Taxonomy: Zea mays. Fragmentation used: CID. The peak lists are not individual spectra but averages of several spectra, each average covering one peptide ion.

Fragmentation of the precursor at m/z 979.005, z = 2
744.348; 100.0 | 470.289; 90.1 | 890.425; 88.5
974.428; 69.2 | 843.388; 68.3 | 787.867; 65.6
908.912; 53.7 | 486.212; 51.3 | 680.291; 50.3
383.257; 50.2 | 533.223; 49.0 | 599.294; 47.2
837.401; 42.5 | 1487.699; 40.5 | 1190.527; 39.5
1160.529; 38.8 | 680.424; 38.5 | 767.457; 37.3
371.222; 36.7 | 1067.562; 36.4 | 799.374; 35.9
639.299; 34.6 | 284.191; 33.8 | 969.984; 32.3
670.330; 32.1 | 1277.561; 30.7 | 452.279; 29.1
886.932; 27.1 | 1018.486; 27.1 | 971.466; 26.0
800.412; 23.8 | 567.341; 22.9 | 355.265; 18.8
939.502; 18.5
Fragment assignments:
ion	m/z
y4	533.22
y5	680.29
y7	890.43
y8	1018.49
y10	1190.53
y11	1277.56
y13	1487.70
y13++	744.35
y14++	787.87
y15++	837.40
y16++	886.93
b3	284.19
b4	383.26
b5	470.29
b6	567.34
b7	680.42
b8	767.46
b10	939.50
b11	1067.56
b5-H2O	452.28
a4	355.27
precursor-H2O++	969.98
Matches:
#1 LAVVSPLSGDQPLFNEDR: 0.99
Mods: none
Calculated monoisotopic mass: 1955.9953 Da
Backbone bonds with an ion: 11 of 17